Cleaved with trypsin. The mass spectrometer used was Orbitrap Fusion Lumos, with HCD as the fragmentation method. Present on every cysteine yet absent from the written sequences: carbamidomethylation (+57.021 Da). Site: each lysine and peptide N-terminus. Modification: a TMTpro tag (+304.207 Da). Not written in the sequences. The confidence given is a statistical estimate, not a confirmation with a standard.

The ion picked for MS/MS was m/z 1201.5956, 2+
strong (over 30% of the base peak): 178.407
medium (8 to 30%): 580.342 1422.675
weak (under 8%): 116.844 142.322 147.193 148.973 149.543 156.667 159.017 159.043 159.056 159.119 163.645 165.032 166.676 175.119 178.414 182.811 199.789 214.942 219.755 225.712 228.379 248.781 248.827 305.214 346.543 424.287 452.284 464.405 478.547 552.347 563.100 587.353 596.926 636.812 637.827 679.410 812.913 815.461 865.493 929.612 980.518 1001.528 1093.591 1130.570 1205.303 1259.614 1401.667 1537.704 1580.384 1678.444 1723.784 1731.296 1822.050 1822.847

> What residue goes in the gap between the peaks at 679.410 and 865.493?
Observed difference: 186.083. Matching residue: tryptophan (W). Residue mass: 186.079.

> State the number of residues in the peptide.
A total of 17 residues.

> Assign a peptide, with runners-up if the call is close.
FQVWDYEEGEVEALLDR, 0.99

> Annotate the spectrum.
175.119 [y1] | 305.214 [whole tag] | 424.287 [a1] | 452.284 [b1] | 552.347 [a2] | 580.342 [b2] | 587.353 [y5] | 679.410 [b3] | 815.461 [y7] | 865.493 [b4] | 980.518 [b5] | 1001.528 [y9] | 1130.570 [y10] | 1259.614 [y11] | 1401.667 [b8] | 1422.675 [y12] | 1537.704 [y13] | 1723.784 [y14] | 1822.847 [y15]

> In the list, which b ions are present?
b1, b2, b3, b4, b5 and b8.

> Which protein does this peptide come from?
5-hydroxymethyl-dUMP N-hydrolase (DNPH1, O43598), residues 140 to 156.

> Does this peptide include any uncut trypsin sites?
None.